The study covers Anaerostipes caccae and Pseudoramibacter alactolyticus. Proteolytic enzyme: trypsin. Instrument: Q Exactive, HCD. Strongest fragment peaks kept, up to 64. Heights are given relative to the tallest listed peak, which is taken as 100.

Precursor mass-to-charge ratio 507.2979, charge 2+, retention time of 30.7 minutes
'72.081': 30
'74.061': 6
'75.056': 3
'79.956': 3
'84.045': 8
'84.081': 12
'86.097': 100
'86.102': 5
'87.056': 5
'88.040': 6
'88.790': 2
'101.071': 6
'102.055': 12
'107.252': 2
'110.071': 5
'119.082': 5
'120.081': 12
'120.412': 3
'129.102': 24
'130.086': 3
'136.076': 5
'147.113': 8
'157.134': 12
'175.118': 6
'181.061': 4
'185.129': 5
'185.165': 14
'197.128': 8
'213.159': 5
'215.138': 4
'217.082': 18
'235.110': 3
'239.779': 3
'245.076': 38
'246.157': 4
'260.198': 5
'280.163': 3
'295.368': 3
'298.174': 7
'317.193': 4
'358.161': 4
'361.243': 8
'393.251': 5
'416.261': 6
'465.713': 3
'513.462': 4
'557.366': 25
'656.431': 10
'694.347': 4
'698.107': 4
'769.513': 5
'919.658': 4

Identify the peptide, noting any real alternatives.
DEIVPVTIK
Assignment confidence: almost certain, 99%

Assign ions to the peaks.
86.097 immonium L/I
245.076 b2
72.081 immonium V
557.366 y5
129.102 y1-H2O
217.082 a2
185.165 int. IV-CO
84.081 immonium K-NH3
102.055 immonium E
656.431 y6
84.045 immonium E-H2O
197.128 int. VP
361.243 y3
147.113 y1
298.174 int. PVT
88.040 a1
74.061 immonium T
213.159 int. IV
260.198 y2
769.513 y7
358.161 b3
215.138 int. TI
130.086 y1-NH3

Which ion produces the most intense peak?
The annotation at m/z 86.097 is immonium L/I, which stands for the immonium ion of leucine or isoleucine.